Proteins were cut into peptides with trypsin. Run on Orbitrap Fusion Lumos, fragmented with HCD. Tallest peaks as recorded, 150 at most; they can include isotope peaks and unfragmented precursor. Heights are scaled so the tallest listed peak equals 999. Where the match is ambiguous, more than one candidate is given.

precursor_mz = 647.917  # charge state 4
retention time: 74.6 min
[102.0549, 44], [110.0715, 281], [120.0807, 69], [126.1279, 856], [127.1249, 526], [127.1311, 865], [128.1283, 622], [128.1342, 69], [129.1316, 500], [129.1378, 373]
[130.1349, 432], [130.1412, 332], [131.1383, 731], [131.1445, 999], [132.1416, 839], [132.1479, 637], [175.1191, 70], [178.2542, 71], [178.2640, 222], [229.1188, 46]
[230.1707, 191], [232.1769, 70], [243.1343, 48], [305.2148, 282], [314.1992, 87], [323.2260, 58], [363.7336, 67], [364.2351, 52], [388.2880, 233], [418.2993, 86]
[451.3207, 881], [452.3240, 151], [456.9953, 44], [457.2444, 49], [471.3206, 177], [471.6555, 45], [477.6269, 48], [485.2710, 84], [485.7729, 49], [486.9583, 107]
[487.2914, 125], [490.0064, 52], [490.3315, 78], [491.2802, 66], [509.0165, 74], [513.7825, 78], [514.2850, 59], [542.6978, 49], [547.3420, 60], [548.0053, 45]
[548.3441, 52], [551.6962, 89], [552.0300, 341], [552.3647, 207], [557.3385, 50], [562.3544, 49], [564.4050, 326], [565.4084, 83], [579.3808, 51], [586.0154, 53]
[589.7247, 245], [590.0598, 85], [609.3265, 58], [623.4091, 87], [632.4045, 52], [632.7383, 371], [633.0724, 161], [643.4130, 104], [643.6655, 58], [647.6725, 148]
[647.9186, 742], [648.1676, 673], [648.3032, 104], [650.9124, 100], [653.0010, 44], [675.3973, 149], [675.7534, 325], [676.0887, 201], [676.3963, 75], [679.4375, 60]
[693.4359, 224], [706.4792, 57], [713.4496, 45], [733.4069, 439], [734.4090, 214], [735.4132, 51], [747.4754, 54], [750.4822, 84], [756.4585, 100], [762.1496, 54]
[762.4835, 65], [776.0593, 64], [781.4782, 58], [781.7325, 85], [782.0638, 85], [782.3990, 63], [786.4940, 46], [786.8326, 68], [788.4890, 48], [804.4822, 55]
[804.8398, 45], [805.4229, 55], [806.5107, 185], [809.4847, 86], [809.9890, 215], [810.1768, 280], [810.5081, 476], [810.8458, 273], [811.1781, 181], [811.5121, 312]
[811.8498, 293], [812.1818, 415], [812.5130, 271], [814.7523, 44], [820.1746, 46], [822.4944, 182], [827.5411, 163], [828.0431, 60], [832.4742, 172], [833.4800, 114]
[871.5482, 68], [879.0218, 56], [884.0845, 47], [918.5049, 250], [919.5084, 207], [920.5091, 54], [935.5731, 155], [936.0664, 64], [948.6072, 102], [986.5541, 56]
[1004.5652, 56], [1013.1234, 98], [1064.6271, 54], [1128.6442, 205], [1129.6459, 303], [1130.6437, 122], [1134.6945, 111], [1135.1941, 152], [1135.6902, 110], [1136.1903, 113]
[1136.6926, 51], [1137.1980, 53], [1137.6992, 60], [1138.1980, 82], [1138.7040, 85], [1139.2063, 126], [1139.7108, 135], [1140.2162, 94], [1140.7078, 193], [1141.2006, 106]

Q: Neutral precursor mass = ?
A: With 1.00728 as the proton mass, (m/z − 1.00728) × 4 = 2587.639 Da.

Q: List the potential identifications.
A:
1. [TMTpro]-K[TMTpro]K[TMTpro]LELELEELK[TMTpro] (confidence 0.99)

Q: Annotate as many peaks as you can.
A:
m/z 102.05: immonium E
m/z 126.13: tag reporter
m/z 127.12: tag reporter
m/z 127.13: tag reporter
m/z 128.13: tag reporter
m/z 128.13: tag reporter
m/z 129.13: tag reporter
m/z 129.14: tag reporter
m/z 130.13: tag reporter
m/z 130.14: tag reporter
m/z 131.14: tag reporter
m/z 131.14: tag reporter
m/z 132.14: tag reporter
m/z 132.15: tag reporter
m/z 305.21: intact tag
m/z 451.32: y1
m/z 452.32: y1 M+1
m/z 471.32: b4^3+
m/z 471.66: b4^3+ M+1
m/z 509.02: b5^3+
m/z 552.03: b6^3+
m/z 552.36: b6^3+ M+1
m/z 564.41: y2
m/z 565.41: y2 M+1
m/z 589.72: b7^3+
m/z 590.06: b7^3+ M+1
m/z 632.74: b8^3+
m/z 633.07: b8^3+ M+1
m/z 643.41: precursor-H2O^4+
m/z 643.67: precursor-NH3^4+
m/z 647.92: precursor^4+
m/z 648.17: precursor^4+ M+1
m/z 675.75: b9^3+
m/z 676.09: b9^3+ M+1
m/z 706.48: b4^2+
m/z 713.45: b10^3+
m/z 804.48: y4-H2O
m/z 822.49: y4
m/z 827.54: b6^2+
m/z 828.04: b6^2+ M+1
m/z 884.08: b7^2+
m/z 935.57: y5
m/z 948.61: b8^2+
m/z 1013.12: b9^2+
m/z 1064.63: y6

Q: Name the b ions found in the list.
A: b4, b5, b6, b7, b8, b9 and b10.

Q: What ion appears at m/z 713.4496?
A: The peak at m/z 713.4496 belongs to b10^3+, i.e. the first 10 residues (KKLELELEEL), charge 3+.

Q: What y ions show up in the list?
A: y1, y2, y4, y5 and y6.

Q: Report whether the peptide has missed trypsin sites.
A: 2, after K1 and K2.